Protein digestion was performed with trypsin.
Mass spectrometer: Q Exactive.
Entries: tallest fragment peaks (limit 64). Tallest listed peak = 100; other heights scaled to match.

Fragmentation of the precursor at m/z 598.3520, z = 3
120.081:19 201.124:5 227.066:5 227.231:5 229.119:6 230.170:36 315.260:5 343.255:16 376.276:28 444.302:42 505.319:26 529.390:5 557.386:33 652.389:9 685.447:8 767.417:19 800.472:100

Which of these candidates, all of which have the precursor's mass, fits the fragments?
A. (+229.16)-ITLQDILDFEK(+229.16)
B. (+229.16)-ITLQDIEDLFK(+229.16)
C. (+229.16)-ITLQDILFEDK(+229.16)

The answer is A.

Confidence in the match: secure, 99%
Assigned peaks:
800.47,b5
444.30,b2
230.17,cleaved tag
557.39,b3
376.28,y1
505.32,y2
120.08,Imm-F
767.42,y4
343.26,b1
652.39,y3
685.45,b4
229.12,int. DI
315.26,a1
529.39,a3
201.12,int. DI-CO